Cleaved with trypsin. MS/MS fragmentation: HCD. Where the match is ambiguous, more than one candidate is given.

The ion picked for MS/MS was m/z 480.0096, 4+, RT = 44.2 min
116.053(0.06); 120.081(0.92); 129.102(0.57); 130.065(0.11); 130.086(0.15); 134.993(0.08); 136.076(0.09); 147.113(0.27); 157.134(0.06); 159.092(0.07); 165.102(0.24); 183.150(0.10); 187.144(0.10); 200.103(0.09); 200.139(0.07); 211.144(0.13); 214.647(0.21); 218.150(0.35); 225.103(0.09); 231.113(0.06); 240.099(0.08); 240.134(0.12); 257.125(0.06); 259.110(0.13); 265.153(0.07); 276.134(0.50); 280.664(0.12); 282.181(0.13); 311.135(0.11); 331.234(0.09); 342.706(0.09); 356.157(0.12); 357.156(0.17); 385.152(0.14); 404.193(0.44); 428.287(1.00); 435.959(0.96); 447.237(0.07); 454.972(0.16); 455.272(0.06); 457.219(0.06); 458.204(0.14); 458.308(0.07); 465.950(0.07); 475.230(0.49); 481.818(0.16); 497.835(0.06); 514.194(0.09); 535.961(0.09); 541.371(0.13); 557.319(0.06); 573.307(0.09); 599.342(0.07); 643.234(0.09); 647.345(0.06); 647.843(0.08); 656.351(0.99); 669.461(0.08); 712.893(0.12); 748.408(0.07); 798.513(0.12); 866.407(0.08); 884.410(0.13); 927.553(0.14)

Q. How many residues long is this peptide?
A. It contains 16 residues.

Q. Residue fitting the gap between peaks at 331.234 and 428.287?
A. A difference of 97.053 is observed; it matches proline (P), residue mass 97.053.

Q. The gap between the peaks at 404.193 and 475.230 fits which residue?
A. The spacing of 71.037 matches alanine (A), whose residue mass is 71.037.

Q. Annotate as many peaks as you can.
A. 147.113: y1, 218.150: y2, 331.234: y3, 428.287: y4, 214.647: y4^2, 541.371: y5, 669.461: y6, 798.513: y7, 927.553: y8, 557.319: y9^2, 276.134: b2, 404.193: b3, 475.230: b4, 129.102: y1-18, 130.086: y1-17, 200.139: y2-18, 455.272: y8-18^2, 656.351: y11-18^2, 712.893: y12-18^2, 748.408: y13-18^2, 259.110: b2-17, 457.219: b4-18, 458.204: b4-17, 447.237: a4, 183.150: IP-28 internal, 200.103: QA internal, 211.144: IP internal, 257.125: QQ internal, 282.181: PLA internal, 120.081: imm(F), 159.092: imm(W)

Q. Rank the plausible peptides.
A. {"FQQAIDTWEEKIPLAK": "99%"}

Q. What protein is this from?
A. Outer dynein arm-docking complex subunit 4 (ODAD4, Q96NG3), residues 376 to 391.